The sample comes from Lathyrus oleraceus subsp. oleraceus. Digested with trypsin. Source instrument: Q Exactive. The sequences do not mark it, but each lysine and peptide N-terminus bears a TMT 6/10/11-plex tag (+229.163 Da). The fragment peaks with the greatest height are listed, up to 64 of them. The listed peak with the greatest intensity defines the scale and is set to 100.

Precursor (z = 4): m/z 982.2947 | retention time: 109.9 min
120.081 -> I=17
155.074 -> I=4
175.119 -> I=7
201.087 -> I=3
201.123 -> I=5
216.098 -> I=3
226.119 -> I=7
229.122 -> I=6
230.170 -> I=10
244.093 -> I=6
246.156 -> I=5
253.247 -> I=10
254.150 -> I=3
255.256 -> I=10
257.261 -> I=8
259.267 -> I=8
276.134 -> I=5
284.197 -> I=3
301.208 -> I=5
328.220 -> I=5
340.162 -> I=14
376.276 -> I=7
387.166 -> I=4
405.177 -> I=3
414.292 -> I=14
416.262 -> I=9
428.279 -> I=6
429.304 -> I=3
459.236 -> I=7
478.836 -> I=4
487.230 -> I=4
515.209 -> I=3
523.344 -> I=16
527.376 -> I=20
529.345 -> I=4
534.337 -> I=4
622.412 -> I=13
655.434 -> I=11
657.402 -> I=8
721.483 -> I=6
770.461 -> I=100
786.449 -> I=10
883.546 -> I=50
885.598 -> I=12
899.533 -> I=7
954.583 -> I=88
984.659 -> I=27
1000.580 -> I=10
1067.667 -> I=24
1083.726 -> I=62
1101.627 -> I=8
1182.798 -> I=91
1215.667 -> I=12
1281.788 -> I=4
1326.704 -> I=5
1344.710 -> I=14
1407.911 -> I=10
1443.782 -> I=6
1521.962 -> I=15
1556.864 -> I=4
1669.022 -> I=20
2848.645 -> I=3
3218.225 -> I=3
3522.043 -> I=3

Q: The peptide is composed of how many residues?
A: It has 35 residues.

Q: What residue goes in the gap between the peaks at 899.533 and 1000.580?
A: A residue mass of 101.048, that of threonine (T), matches the observed gap of 101.047.

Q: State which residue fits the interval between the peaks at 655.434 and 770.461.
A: A gap of 115.027 fits aspartate (D), residue mass 115.027.

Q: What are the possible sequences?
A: ALLQDIAILTGAEFQASDLGLLVENTTIEQLGLAR
Confidence: near certain

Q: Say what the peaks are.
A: 120.081 [imm(F)], 175.119 [y1], 201.087 [internal AE], 216.098 [internal NT], 230.170 [tag ion], 244.093 [internal QD], 246.156 [y2], 276.134 [internal FQ], 284.197 [internal LGL], 301.208 [b1], 387.166 [internal EFQ-18], 405.177 [internal EFQ], 414.292 [b2], 416.262 [y4], 527.376 [b3], 529.345 [y5], 655.434 [b4], 657.402 [y6], 770.461 [b5], 786.449 [y7], 883.546 [b6], 899.533 [y8], 954.583 [b7], 1000.580 [y9], 1067.667 [b8], 1101.627 [y10], 1215.667 [y11], 1281.788 [b10], 1326.704 [y12-18], 1344.710 [y12], 1443.782 [y13], 1556.864 [y14]

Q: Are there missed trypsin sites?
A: Zero.

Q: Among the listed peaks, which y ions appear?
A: y1, y2, y4, y5, y6, y7, y8, y9, y10, y11, y12, y13 and y14.

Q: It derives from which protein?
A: RuBisCO large subunit-binding protein subunit alpha, chloroplastic (P08926, Pisum sativum), residues 332 to 366 (shared; other genes: 4).

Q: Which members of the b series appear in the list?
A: b1, b2, b3, b4, b5, b6, b7, b8 and b10.